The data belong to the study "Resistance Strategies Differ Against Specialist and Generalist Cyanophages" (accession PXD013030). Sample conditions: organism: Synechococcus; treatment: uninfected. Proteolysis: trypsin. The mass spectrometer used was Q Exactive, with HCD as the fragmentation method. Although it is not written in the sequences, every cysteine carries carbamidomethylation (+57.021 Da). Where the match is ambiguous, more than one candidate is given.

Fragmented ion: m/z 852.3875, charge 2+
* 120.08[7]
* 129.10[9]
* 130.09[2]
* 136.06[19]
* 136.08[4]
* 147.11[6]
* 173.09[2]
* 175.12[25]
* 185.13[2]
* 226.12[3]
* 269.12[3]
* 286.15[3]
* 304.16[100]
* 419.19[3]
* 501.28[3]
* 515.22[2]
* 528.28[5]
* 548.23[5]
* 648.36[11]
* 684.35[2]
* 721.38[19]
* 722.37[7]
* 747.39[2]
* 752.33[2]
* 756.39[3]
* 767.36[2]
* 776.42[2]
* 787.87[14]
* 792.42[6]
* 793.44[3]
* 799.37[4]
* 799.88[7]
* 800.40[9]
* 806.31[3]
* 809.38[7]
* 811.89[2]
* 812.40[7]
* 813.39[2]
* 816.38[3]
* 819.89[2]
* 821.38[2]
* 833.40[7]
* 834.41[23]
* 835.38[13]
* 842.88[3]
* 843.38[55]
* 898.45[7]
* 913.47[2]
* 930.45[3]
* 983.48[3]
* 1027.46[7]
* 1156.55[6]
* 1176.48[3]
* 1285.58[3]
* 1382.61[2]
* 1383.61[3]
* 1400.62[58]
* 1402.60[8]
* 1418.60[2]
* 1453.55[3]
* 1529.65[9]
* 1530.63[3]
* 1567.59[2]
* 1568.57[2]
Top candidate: ERLEQLEEEEDER
Reliability: secure
Mods: none; Formula: C68H110N20O31; Monoisotopic mass: 1702.7646 Da
Peaks accounted for: 175.12 [y1], 269.12 [b2-NH3], 286.15 [b2], 304.16 [y2], 419.19 [y3], 528.28 [b4], 548.23 [y4], 787.87 [y12 2+], 806.31 [y6], 843.38 [prec-H2O 2+], 898.45 [b7], 1156.55 [b9], 1176.48 [y9], 1285.58 [b10], 1382.61 [b11-H2O], 1383.61 [b11-NH3], 1400.62 [b11], 1418.60 [y11], 1529.65 [b12]